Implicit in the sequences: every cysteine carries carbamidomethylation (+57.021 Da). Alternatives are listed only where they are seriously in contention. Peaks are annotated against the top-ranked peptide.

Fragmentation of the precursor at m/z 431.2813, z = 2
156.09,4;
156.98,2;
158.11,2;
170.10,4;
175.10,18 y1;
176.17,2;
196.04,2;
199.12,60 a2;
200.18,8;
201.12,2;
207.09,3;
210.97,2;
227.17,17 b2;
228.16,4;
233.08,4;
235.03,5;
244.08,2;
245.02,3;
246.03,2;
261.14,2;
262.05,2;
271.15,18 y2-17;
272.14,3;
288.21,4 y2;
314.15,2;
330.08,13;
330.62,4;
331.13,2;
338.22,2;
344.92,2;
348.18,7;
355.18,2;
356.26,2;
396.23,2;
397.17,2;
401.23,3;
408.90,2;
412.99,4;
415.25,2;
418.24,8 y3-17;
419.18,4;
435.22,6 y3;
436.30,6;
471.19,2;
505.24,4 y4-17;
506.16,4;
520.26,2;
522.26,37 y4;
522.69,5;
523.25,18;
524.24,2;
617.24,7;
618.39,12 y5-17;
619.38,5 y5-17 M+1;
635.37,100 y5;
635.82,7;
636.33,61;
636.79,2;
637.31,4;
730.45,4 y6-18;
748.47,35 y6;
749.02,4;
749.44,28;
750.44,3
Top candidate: ILLSFIR (almost certain, 99%)
Modifications: none
Mass error: -0.4 ppm
Intensity explained: 55%
Organism: Trichodesmium erythraeum
Order not fixed by the main ion series: none

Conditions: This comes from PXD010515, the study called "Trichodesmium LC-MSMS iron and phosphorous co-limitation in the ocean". In terms of species, the sample is from Trichodesmium erythraeum IMS101. Experimental condition: strain: IMS101. The peptides come from proteins digested with trypsin. Tandem mass spectra were obtained on Orbitrap Fusion. Fragments were measured at unit resolution, so match them within 0.5 m/z.